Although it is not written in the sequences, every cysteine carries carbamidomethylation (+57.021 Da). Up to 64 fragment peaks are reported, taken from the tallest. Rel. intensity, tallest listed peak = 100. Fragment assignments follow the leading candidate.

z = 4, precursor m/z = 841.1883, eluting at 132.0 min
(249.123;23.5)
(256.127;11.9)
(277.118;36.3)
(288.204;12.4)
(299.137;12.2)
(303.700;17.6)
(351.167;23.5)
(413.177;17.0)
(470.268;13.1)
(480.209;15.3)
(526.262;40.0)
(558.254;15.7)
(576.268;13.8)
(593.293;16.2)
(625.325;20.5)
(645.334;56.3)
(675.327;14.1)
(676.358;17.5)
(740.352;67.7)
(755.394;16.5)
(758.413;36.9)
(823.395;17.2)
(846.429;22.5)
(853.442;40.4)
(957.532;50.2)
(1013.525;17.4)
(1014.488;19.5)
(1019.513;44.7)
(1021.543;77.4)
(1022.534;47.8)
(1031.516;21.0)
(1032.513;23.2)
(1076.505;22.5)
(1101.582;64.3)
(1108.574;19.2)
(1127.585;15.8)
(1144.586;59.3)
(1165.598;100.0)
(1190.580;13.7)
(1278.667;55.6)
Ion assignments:
351.167 → y3 +GM[+15.9949]K
480.209 → y4 +E
593.293 → y5 +L
740.352 → y6 +F
853.442 → y7 +L
1021.543 → y9 +PA
1108.574 → y10 +S
1165.598 → y11 +G
1278.667 → y12 +I
277.118 → b2 +EF
576.268 → b5 +IDA
675.327 → b6 +V
1031.516 → b9 +KNN
1144.586 → b10 +I
1127.585 → b21++
957.532 → y9-CH4SO
1101.582 → y11-CH4SO
558.254 → b5-H2O
1013.525 → b9-H2O
1014.488 → b9-NH3
249.123 → a2
256.127 → SPA internal
413.177 → PSNN internal
470.268 → KNNI internal
526.262 → PSNNL internal
625.325 → PSNNLV internal
1032.513 → b9 isotope
Best candidate: EFIDAVKNNIPSNNLVDTVIGSPALFLEGM[+15.9949]K, very likely
Mods: oxidation on M30 | Molecular formula: C150H241N37O48S | Precursor mass error: -1.0 ppm | From protein: Triosephosphate isomerase (tpiA, P72484) | Protein's organism: Streptococcus mutans | Precursor neutral mass: 3360.724 Da | Residues whose order the peaks leave open: E1-F2, I3-A5, K7-N9, P11-V19, P23-A24, G29-K31

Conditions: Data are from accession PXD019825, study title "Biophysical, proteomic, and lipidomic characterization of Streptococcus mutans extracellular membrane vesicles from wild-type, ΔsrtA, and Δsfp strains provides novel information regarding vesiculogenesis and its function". The sample analysed here came from Streptococcus mutans serotype C. Protease for the digest: trypsin. Measured on Q Exactive HF.